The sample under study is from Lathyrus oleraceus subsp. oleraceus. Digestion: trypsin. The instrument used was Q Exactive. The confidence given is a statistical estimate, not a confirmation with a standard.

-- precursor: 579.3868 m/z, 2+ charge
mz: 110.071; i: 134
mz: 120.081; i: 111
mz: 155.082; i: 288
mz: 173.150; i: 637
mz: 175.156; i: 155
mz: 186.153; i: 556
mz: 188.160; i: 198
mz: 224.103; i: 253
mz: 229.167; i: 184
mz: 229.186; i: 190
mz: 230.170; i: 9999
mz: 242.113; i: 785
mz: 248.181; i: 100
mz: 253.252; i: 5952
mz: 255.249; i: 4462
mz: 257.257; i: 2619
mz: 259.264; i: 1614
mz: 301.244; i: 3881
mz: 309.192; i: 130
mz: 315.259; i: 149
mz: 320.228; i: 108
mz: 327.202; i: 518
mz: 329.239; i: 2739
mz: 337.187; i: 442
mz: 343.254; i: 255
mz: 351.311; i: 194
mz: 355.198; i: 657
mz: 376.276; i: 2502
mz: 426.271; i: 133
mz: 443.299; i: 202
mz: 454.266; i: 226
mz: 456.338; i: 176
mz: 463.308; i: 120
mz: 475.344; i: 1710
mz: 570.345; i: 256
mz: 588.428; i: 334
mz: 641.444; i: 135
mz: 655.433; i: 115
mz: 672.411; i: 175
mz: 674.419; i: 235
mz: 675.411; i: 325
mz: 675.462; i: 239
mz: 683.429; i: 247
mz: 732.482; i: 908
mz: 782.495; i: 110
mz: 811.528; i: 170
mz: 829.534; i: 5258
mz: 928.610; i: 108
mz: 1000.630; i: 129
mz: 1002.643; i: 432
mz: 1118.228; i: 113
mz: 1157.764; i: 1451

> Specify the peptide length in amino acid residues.
It contains 7 residues.

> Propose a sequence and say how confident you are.
[+229.1629]-VPGSIVK[+229.1629], probability 99%

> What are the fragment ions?
y1 = 376.28, y2 = 475.34, y3 = 588.43, y4 = 675.46, y5 = 732.48, y6 = 829.53, b1 = 329.24, b4 = 570.35, b5 = 683.43, b6 = 782.50, y6-H2O = 811.53, a1 = 301.24, a5 = 655.43, precursor = 1157.76, int(PGS-H2O) = 224.10, int(PGS) = 242.11, int(PGSI) = 355.20, int(PGSIV) = 454.27, tag ion = 230.17

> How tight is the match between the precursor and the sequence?
The calculated m/z comes out at 579.3865, for an error of +0.4 ppm.